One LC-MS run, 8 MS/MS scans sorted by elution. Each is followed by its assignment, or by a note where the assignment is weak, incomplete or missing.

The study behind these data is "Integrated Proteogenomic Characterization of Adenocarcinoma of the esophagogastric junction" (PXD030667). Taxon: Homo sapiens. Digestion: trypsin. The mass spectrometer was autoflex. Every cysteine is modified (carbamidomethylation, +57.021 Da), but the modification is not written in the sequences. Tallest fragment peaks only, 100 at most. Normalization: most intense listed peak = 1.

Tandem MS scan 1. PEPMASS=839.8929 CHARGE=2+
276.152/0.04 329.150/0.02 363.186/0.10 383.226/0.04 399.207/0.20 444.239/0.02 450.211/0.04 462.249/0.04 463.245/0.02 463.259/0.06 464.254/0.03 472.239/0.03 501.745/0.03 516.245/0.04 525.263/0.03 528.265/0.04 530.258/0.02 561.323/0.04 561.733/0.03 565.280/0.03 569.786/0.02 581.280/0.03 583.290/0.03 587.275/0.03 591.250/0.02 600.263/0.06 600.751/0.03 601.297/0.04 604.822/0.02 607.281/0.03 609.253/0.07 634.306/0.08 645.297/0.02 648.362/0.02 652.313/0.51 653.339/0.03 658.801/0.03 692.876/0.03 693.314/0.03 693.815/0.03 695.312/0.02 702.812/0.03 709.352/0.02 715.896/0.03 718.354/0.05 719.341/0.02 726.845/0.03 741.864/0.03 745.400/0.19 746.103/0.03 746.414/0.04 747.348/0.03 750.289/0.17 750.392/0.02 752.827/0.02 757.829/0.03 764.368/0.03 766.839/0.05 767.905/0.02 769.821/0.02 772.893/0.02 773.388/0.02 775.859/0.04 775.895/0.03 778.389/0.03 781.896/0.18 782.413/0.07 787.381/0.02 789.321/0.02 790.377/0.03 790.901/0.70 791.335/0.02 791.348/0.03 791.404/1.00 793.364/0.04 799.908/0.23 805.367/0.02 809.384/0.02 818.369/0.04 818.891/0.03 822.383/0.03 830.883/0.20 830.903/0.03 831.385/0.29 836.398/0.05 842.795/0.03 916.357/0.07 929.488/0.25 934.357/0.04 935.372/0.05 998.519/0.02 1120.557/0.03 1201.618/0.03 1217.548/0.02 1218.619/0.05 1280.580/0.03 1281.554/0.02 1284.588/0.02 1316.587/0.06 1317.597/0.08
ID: AGGGRPSS[+79.9663]PSPSVVSEK
Confidence in the match: 0.98
Next best: none in contention
Matched intensity: 66% | Protein match: Calcium-dependent secretion activator 1 (CADPS, Q9ULU8) | Location: 84-100
Matched peaks:
mz,ion
791.40,p-H3PO4 2+ 13C
790.90,p-H3PO4 2+
652.31,b8-H3PO4
831.39,p-NH3 2+
929.49,y9
830.88,p-H2O 2+
399.21,b5
745.40,y7
750.29,b8
363.19,y3
1317.60,b14 13C
916.36,b10-H2O
1316.59,b14
600.26,b13-H2O 2+
1218.62,b14-H3PO4
766.84,b16 2+
836.40,b10-H3PO4
775.86,y15 2+
276.15,y2
462.25,y4
383.23,PSVV internal
561.32,y5
934.36,b10
693.82,b15-H2O 2+ 13C
757.83,b16-H2O 2+
600.75,b13-NH3 2+
583.29,b7
565.28,b7-H2O
693.31,b15-H2O 2+
747.35,y14 2+
658.80,b14 2+
1280.58,y12
998.52,y10-H3PO4
444.24,y4-H2O
648.36,y6

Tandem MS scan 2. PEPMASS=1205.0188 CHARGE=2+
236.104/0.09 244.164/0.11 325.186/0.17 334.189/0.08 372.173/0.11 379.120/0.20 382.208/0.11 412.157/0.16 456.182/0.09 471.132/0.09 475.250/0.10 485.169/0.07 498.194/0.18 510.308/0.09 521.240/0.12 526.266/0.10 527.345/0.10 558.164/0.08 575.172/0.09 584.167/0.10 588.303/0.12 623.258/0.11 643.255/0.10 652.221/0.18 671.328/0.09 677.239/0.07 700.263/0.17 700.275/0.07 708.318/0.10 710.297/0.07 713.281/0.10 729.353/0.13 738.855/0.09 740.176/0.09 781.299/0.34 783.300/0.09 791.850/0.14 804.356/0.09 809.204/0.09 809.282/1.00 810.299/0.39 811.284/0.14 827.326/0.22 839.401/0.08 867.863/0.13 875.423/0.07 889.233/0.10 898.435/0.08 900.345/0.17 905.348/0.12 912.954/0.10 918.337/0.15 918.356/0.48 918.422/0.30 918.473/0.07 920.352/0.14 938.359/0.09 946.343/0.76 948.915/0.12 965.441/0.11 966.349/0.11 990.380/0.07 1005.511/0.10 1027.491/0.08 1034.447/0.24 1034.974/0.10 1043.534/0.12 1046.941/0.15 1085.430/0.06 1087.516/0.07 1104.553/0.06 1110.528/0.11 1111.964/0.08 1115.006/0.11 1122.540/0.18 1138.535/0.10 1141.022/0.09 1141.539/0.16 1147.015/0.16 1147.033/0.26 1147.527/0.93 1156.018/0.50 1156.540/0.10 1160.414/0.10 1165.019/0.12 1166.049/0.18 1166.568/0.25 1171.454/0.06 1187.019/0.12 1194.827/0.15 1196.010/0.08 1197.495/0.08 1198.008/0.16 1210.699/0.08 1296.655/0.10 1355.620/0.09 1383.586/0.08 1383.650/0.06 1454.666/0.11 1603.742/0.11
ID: [-17.0265]-QESCSPHHPQVLAQQGS[+79.9663]GSSPK
Confidence in the match: 0.50
Next best: [-17.0265]-QESCSPHHPQVLAQQGSGSS[+79.9663]PK, 0.30; [-17.0265]-QESCSPHHPQVLAQQGSGS[+79.9663]SPK, 0.05
These differ only in where the modification sits.
Protein match: Zinc finger protein 687 (ZNF687, Q8N1G0) | Location: 223-244
Matched peaks for the first candidate:
mz,ion
809.28,b7
946.34,b8
1156.02,p-H3PO4 2+
810.30,y8-NH3
1034.45,b20-H3PO4 2+
827.33,y8
325.19,PQV internal
791.85,b14 2+
729.35,y8-H3PO4
244.16,y2
372.17,PHH internal
475.25,y5
938.36,y9-NH3
575.17,b5
1196.01,p-H2O 2+
1383.59,b12
1171.45,b10

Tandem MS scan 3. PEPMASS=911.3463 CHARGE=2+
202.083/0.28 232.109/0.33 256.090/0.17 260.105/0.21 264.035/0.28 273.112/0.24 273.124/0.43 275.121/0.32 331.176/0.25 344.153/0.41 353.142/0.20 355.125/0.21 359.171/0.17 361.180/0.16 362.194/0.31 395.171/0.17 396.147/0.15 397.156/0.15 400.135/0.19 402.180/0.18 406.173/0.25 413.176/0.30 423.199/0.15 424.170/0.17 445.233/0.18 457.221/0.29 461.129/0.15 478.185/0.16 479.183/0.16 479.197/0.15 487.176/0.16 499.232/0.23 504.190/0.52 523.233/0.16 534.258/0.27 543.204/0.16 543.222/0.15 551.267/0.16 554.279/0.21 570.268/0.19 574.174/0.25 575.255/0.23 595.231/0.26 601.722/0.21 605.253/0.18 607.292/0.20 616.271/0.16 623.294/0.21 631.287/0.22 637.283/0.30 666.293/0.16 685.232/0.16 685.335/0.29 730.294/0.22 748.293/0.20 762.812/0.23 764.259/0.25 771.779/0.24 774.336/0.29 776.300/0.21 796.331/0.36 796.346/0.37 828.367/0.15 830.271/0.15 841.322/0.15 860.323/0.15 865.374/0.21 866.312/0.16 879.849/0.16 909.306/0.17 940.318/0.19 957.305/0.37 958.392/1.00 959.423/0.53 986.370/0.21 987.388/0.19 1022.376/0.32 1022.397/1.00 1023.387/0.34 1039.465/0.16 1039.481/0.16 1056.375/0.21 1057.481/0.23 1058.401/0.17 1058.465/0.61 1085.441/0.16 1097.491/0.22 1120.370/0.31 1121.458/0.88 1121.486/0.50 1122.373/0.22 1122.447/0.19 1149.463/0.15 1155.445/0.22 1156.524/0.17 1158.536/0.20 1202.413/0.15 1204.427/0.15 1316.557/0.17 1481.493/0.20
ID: NSAACVVYEDM[+15.9949]SHS[+79.9663]R
Confidence in the match: 0.65
Next best: NSAACVVYEDM[+15.9949]S[+79.9663]HSR, 0.30
These differ only in where the modification sits.
Protein match: T-cell antigen CD7 (CD7, P09564) | Location: 215-229
Matched peaks for the first candidate:
mz,ion
1022.40,y8-H3PO4
1121.46,y9-H3PO4
504.19,b5
273.12,b3
344.15,b4
957.31,y7
1120.37,y8
202.08,b2
730.29,y6-H3PO4
1155.45,y9-CH4SO
601.72,y9-NH3 2+
865.37,b8
1056.38,y8-CH4SO
402.18,AACV internal
256.09,b3-NH3
359.17,CVV internal
479.18,y3
1202.41,y9-NH3

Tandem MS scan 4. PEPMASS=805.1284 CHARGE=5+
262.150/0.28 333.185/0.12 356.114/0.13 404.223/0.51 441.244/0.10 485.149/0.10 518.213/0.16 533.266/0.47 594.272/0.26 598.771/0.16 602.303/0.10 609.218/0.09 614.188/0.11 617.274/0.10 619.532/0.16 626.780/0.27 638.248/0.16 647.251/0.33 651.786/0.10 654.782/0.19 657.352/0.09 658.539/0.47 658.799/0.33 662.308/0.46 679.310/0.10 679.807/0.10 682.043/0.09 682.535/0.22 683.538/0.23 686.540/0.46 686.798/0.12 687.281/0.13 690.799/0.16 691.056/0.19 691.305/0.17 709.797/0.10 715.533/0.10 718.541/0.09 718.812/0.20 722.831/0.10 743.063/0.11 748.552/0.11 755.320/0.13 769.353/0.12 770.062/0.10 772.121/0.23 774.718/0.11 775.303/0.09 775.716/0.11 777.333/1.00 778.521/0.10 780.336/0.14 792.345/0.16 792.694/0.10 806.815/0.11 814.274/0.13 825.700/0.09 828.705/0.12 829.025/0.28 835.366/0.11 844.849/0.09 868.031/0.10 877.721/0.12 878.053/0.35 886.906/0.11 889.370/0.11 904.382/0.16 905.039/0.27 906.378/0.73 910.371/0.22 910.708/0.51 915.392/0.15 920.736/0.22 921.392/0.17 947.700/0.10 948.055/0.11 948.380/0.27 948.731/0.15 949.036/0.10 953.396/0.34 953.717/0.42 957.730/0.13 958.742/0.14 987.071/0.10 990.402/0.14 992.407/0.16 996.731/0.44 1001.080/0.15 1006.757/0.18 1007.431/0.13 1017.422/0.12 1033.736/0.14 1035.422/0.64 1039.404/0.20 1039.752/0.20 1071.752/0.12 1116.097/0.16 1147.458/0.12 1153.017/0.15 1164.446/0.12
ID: QGEDLAHVQHPTGAGPHAQEEDS[+79.9663]QEEEEEDEEAASR
Confidence in the match: 0.60
Next best: QGEDLAHVQHPT[+79.9663]GAGPHAQEEDSQEEEEEDEEAASR, 0.30
These differ only in where the modification sits.
Protein match: Transmembrane protein 51 (TMEM51, Q9NW97) | Location: 93-128
Matched peaks for the first candidate:
mz,ion
777.33,y7
906.38,y8
1035.42,y9
910.71,b25 3+ 13C
404.22,y4
533.27,y5
662.31,y6
953.40,b26 3+
647.25,y11 2+
262.15,y2
910.37,b25 3+
1039.40,b28 3+
638.25,y11-H2O 2+
518.21,y9 2+
1153.02,b22 2+
333.19,y3
1017.42,y9-H2O
1164.45,y10
1147.46,y10-NH3
889.37,y8-NH3

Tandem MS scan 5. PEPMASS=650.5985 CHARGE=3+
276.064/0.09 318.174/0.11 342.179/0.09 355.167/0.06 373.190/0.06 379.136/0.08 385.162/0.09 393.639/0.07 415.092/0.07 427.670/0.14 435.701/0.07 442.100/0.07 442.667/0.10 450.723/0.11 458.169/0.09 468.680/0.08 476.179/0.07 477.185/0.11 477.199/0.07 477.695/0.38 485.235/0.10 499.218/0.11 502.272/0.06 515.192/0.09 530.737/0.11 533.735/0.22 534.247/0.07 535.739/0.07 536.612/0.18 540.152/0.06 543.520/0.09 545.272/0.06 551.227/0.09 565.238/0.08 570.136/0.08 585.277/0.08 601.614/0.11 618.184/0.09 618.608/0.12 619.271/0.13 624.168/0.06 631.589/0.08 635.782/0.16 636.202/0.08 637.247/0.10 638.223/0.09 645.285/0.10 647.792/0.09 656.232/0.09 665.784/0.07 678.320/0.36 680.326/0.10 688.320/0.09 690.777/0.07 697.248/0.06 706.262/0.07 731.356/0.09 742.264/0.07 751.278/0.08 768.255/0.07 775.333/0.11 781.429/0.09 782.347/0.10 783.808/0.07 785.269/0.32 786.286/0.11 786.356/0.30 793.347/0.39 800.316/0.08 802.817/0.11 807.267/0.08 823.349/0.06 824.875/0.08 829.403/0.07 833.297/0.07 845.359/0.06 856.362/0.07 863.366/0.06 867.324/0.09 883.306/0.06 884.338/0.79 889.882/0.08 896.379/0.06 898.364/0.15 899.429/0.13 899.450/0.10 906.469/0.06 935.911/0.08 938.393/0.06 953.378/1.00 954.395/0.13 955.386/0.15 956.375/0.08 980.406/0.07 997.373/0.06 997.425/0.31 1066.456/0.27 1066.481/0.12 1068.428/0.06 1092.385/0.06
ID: S[+79.9663]KSGSEEVLCDSCIGNK
Confidence in the match: 0.55
Next best: SKS[+79.9663]GSEEVLCDSCIGNK, 0.35; SKSGS[+79.9663]EEVLCDSCIGNK, 0.05
These differ only in where the modification sits.
Protein match: Tripartite motif-containing protein 29 (TRIM29, Q14134) | Location: 164-180
Matched peaks for the first candidate:
mz,ion
953.38,y8
884.34,b8
793.35,y7
678.32,y6
785.27,b7
997.43,b9
786.36,b8-H3PO4
1066.46,y9
533.74,y9 2+
775.33,y7-H2O
318.17,y3
499.22,b9 2+
442.67,b8 2+
899.45,b9-H3PO4
867.32,b8-NH3
638.22,b6-H2O
276.06,CD internal
342.18,b4-H3PO4
656.23,b6
647.79,y11 2+
468.68,y8-NH3 2+
751.28,b13-H2O 2+
768.26,b7-NH3
476.18,LCDS internal
477.20,y8 2+
980.41,b9-NH3
373.19,VLC internal

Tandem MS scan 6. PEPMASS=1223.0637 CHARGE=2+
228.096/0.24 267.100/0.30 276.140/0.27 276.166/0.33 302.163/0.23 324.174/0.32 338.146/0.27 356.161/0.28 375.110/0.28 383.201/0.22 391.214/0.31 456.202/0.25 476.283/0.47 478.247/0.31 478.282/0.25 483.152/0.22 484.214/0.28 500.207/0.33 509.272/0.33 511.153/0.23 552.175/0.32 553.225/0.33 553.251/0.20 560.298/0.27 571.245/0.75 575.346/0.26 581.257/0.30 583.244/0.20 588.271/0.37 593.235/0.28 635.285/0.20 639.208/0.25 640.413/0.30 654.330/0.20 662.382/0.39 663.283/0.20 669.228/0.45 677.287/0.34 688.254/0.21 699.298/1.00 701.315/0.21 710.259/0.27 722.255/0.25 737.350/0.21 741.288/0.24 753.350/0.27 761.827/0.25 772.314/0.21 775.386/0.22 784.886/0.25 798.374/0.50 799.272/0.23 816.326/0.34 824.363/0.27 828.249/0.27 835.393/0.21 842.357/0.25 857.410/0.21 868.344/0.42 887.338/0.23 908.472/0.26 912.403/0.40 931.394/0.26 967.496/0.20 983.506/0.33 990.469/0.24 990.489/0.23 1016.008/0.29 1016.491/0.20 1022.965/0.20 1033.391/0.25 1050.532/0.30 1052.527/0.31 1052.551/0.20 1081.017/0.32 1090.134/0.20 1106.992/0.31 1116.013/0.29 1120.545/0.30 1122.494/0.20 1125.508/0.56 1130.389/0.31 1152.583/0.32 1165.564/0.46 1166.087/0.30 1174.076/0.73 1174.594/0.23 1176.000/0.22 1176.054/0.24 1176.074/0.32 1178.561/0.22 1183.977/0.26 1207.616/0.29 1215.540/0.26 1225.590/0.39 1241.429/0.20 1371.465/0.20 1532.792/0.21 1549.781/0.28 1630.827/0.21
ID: ASASGS[+79.9663]GAQVGGPISSGSSASSVTVTR
Confidence in the match: 0.45
Next best: ASAS[+79.9663]GSGAQVGGPISSGSSASSVTVTR, 0.30; AS[+79.9663]ASGSGAQVGGPISSGSSASSVTVTR, 0.15
These differ only in where the modification sits.
Protein match: Prelamin-A/C (LMNA, P02545) | Location: 598-624
Matched peaks for the first candidate:
mz,ion
699.30,b9-H3PO4
571.25,b8-H3PO4
1174.08,p-H3PO4 2+
798.37,b10-H3PO4
476.28,y4
669.23,b8
912.40,b12-H3PO4
1225.59,y13
662.38,y6
276.17,y2
500.21,b7-H3PO4
1120.55,y12-H2O
1016.01,y23-H3PO4 2+
356.16,b5-H2O
1549.78,y17
575.35,y5
775.39,y17 2+
1178.56,y26-H2O 2+
1630.83,y18-H2O

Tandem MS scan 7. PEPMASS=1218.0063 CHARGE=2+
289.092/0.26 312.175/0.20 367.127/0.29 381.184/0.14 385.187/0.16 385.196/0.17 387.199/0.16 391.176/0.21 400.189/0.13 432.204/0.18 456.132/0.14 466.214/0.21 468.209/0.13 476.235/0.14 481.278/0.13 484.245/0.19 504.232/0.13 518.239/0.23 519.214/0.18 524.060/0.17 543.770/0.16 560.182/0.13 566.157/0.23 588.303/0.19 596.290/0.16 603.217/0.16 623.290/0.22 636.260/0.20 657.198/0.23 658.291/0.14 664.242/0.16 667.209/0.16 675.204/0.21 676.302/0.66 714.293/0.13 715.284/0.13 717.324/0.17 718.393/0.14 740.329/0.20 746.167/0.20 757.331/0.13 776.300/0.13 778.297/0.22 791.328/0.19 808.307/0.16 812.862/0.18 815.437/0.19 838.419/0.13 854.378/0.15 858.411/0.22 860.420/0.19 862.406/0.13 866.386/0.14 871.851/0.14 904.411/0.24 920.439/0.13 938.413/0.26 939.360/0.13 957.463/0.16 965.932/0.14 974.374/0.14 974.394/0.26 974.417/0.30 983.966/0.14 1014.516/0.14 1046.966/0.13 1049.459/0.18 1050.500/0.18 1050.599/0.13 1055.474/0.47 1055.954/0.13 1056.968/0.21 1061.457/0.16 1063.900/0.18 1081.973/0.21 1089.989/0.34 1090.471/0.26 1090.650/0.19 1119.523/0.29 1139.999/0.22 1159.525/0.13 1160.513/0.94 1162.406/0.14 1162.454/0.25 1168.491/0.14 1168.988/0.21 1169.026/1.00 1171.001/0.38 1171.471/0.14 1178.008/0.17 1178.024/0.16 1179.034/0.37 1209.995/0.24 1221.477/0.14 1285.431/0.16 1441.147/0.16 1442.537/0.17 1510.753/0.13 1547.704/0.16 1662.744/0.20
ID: SAS[+79.9663]PHDVDLCLVSPCEFEHR
Confidence in the match: 0.65
Next best: S[+79.9663]ASPHDVDLCLVSPCEFEHR, 0.35
These differ only in where the modification sits.
Protein match: Microtubule-associated protein 1S (MAP1S, Q66K74) | Location: 729-748
Matched peaks for the first candidate:
mz,ion
1169.03,p-H3PO4 2+
1160.51,y9
676.30,b7-H3PO4
1055.47,y17 2+
1089.99,y18-H3PO4 2+
974.42,y7
938.41,y15 2+
904.41,b9-H3PO4
657.20,b6-H2O
675.20,b6
1081.97,b19-H3PO4 2+
312.18,y2
791.33,b8-H3PO4
717.32,y5
1061.46,y8
1162.41,b10
1046.97,y17-NH3 2+
560.18,b5

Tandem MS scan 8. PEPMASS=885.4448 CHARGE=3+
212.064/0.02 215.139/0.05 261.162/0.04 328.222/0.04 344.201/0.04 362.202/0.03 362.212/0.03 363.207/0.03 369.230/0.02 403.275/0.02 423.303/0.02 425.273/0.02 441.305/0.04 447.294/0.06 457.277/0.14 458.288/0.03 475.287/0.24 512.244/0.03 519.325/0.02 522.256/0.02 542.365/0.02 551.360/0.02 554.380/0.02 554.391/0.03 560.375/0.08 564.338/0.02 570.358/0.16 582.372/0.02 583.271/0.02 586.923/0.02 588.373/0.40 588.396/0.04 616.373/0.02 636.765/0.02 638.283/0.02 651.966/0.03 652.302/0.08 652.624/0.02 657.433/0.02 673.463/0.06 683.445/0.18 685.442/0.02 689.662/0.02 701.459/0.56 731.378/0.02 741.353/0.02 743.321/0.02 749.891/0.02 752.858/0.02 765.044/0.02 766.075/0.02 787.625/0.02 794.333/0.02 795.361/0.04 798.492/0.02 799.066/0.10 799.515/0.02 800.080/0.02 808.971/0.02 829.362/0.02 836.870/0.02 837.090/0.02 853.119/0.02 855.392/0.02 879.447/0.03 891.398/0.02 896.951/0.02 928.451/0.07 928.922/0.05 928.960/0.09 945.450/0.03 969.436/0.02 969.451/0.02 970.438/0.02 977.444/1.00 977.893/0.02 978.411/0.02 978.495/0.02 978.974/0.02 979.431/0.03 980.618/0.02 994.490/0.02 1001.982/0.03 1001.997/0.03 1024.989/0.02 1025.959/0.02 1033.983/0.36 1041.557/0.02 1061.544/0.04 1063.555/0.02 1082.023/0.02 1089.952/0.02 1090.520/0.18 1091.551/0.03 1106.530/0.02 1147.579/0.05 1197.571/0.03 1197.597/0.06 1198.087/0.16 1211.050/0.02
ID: FITLLLPGGAQTAVRPGS[+79.9663]PSTSTM[+15.9949]R
Confidence in the match: 0.80
Next best: something unlisted, 0.20
Matched peaks:
mz,ion
977.44,y19 2+
701.46,b6
588.37,b5
1033.98,y20 2+
475.29,b4
1090.52,y21 2+
683.45,b6-H2O
570.36,b5-H2O
457.28,b4-H2O
928.96,y19-H3PO4 2+ 13C
560.38,a5
928.45,y19-H3PO4 2+
673.46,a6
447.29,a4
1197.60,y23 2+
215.14,IT internal
928.92,y18 2+
261.16,b2
328.22,ITL internal
344.20,b3-H2O
795.36,y7
441.31,ITLL internal
362.21,b3
945.45,y19-CH4SO 2+
879.45,p-H2O 3+
512.24,PGGAQT internal
1001.98,y20-CH4SO 2+
1024.99,y20-H2O 2+
1041.56,y21-H3PO4 2+
891.40,y17-H2O 2+
765.04,y22 3+
636.77,y11 2+
1082.02,y21-NH3 2+